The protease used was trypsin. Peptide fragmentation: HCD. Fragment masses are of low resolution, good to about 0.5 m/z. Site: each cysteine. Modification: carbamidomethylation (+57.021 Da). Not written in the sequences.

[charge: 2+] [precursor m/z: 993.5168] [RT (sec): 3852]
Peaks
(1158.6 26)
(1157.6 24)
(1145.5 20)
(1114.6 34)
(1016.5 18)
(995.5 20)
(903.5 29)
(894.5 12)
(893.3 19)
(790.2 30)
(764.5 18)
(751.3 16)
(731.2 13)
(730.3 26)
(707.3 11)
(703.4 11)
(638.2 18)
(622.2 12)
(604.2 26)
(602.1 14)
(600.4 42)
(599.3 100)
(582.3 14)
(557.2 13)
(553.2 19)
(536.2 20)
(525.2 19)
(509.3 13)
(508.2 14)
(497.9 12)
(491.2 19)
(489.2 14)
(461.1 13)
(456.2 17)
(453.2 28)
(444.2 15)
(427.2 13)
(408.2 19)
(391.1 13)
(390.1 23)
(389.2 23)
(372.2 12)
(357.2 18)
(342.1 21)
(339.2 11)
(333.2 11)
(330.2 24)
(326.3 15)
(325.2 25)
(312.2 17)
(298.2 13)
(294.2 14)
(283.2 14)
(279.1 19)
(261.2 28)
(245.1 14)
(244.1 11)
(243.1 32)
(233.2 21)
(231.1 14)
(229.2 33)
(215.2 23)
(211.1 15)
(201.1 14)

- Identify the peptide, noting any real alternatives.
  1. TIDEPLTAEIISVWENR, 99%

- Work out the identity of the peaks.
  790.2 is y6; 903.5 is y7; 604.2 is y4; 330.2 is b3; 215.2 is b2; 1145.5 is y9; 764.5 is y13++; 1016.5 is y8; 312.2 is b3-H2O; 703.4 is y5

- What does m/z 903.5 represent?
  m/z 903.5 = y7; the last 7 residues (ISVWENR), charge 1+.

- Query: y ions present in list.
  y4, y5, y6, y7, y8, y9 and y13.